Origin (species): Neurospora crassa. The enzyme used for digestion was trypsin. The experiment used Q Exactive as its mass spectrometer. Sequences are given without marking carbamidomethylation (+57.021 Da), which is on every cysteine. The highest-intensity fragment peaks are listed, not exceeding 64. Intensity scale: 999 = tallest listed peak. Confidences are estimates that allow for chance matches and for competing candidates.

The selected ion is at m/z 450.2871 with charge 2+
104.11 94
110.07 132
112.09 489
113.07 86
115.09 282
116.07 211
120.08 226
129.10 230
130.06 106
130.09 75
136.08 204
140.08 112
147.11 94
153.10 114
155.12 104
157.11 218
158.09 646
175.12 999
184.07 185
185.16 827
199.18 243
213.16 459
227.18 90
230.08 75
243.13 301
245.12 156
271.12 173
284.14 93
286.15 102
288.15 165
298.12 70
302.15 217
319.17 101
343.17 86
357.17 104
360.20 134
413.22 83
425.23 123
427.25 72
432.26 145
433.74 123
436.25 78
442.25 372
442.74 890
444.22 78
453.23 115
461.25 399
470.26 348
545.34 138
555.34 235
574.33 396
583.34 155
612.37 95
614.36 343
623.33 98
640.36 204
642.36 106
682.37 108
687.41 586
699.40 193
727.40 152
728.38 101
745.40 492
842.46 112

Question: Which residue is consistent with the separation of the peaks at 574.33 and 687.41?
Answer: With a residue mass of 113.08, leucine or isoleucine (L/I) matches the gap of 113.08.

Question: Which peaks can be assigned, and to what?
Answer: [(175.12, "y1"), (360.20, "y4"), (461.25, "y5"), (574.33, "y6"), (687.41, "y7"), (213.16, "b2"), (157.11, "y1-18"), (158.09, "y1-17"), (286.15, "y3-17"), (343.17, "y4-17"), (444.22, "y5-17"), (185.16, "a2"), (112.09, "R-17 immonium")]

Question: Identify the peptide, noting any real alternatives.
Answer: VIIITGGAR
Assignment confidence: 99%

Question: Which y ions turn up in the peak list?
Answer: y1, y4, y5, y6 and y7.

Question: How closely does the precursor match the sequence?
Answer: Theoretical m/z 450.2873; mass error -0.4 ppm.